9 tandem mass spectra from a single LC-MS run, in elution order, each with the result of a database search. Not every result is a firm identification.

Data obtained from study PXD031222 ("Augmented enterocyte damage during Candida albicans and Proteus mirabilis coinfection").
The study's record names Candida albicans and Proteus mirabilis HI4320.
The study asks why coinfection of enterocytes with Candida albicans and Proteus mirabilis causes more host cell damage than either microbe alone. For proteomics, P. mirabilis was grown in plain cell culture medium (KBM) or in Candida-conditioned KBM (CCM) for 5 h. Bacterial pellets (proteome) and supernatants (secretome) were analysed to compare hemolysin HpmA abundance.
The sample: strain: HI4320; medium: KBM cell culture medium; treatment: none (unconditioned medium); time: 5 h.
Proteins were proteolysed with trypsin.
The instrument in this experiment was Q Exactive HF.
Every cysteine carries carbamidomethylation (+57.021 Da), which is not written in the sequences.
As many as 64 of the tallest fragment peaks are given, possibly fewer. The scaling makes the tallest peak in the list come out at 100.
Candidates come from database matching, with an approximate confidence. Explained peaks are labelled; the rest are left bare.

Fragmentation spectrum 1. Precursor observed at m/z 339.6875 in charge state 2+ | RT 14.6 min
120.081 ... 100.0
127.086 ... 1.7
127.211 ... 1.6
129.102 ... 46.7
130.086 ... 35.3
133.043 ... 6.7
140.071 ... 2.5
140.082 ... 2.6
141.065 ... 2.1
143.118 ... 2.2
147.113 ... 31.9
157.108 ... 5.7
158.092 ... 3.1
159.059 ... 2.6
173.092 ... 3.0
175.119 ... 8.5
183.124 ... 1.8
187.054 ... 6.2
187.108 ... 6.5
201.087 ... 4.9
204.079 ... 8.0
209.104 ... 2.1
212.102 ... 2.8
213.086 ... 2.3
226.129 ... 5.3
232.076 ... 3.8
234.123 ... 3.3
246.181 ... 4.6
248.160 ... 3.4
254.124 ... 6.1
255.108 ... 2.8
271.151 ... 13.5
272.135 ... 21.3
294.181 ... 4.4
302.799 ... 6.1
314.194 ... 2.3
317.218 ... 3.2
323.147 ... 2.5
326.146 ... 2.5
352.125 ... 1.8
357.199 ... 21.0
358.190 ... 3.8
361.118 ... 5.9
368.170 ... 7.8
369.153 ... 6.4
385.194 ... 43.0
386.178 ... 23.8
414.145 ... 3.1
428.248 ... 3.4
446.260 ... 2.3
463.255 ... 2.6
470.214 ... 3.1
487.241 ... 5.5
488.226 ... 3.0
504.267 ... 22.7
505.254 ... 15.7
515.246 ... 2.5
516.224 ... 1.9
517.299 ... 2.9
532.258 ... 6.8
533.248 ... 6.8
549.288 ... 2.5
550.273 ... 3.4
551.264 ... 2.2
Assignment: none found

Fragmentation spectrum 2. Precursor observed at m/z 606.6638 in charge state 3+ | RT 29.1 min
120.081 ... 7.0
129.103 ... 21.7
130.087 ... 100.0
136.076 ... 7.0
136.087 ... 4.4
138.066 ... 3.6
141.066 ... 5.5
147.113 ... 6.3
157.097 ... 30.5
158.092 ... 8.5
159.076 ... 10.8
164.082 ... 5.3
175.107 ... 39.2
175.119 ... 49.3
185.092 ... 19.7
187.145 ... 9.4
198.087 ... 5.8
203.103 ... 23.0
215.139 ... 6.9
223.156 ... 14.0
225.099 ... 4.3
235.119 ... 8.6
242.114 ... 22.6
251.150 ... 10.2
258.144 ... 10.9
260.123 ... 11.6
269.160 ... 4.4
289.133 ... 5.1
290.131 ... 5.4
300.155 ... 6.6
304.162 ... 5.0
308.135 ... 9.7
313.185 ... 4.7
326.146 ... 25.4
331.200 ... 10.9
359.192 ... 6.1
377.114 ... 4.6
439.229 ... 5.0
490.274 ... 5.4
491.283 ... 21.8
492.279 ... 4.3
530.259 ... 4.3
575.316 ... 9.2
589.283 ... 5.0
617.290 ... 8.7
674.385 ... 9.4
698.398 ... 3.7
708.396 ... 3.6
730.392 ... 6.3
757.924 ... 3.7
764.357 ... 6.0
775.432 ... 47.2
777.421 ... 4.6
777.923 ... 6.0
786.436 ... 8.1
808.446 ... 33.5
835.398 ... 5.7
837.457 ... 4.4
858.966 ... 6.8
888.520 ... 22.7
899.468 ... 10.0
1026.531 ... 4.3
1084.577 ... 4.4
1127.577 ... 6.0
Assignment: no confident match

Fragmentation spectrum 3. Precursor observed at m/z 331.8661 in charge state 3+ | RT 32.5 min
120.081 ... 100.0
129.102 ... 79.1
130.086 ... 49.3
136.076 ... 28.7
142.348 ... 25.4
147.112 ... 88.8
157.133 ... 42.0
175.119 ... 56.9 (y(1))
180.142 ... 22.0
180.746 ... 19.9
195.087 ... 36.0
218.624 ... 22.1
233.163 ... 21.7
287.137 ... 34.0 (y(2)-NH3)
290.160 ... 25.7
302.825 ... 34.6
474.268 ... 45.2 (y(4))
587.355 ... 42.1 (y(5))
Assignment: VLGHLGLER
Confidence: probable
Backbone bonds with an ion: 3 of 8; Stretches of unproven order: V1-H4, G6-E8

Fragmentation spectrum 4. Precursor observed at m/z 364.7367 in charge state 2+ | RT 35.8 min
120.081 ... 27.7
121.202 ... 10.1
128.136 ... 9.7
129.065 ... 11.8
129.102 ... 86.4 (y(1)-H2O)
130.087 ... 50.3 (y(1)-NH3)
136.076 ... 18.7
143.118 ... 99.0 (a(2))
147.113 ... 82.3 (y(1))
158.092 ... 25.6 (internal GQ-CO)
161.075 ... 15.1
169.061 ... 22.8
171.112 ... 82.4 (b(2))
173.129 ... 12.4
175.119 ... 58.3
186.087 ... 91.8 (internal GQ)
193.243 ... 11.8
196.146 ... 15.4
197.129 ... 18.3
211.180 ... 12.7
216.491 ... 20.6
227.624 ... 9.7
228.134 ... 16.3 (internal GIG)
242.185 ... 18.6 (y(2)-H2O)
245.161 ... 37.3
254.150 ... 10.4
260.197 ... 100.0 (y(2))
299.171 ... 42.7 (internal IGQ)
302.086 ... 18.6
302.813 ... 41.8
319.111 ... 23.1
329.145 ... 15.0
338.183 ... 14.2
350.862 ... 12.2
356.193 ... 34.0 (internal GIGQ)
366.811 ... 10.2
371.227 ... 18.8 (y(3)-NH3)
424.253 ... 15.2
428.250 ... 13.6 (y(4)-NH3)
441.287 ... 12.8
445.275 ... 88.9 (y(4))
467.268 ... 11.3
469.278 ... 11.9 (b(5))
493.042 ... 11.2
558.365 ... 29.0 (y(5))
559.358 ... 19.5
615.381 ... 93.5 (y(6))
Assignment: LGIGQLK
Confidence: probable
Backbone bonds with an ion: 5 of 6; Stretches of unproven order: G4-Q5

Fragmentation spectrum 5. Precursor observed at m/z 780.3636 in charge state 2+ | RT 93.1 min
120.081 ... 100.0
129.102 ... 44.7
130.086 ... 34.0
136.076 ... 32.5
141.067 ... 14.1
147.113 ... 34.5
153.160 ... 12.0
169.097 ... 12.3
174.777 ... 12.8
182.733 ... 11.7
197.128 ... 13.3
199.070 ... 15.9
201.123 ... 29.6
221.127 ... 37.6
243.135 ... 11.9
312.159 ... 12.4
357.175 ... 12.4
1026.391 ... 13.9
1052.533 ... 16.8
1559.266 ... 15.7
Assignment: unidentified

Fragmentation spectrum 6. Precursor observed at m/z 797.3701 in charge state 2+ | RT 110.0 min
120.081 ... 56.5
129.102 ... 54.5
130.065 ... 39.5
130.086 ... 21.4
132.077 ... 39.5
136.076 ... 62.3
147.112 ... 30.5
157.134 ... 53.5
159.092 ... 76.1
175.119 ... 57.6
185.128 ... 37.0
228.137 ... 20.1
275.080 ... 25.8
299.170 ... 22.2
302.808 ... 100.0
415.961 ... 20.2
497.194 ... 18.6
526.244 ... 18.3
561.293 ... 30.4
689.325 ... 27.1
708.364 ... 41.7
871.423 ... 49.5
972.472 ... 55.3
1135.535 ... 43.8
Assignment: not identified

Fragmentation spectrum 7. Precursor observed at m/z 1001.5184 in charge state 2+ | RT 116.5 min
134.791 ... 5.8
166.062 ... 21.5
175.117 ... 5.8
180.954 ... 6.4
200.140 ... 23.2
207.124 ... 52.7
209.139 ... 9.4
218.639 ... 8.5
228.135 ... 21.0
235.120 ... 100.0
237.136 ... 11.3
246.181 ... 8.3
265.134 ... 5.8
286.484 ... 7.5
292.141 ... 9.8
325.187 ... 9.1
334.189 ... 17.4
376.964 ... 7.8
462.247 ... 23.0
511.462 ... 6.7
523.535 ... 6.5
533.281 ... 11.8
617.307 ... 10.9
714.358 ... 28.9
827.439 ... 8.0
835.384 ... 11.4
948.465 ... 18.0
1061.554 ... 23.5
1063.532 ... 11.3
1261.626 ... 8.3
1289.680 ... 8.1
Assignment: unknown

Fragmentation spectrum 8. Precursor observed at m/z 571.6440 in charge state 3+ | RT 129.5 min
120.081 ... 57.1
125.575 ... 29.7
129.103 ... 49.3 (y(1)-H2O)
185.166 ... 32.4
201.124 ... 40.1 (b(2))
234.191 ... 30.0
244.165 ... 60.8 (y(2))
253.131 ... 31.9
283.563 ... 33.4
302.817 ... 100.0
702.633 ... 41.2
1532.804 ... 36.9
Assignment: LSSLSKYLTVEM[+15.9949]TPK
Confidence: uncertain

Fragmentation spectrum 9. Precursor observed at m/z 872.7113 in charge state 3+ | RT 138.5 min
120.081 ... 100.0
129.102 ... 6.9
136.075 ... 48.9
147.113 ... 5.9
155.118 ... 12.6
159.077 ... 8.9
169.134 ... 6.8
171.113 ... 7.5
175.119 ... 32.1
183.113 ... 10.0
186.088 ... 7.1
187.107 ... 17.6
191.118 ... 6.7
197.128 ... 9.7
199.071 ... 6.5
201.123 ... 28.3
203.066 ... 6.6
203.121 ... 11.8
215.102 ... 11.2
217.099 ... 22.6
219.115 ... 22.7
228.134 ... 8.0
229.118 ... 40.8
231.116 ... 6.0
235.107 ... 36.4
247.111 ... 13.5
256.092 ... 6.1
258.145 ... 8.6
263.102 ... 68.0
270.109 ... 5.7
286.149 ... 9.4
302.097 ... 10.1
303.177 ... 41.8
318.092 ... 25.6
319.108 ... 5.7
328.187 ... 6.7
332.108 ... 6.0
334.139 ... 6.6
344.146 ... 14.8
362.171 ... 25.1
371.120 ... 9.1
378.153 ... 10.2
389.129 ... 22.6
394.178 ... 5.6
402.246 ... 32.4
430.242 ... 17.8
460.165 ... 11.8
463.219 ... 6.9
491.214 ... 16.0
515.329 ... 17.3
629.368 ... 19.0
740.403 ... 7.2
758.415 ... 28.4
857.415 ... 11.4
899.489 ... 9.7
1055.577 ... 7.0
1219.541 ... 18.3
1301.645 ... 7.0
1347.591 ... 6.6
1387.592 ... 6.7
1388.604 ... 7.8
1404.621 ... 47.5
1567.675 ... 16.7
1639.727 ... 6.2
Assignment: no reliable match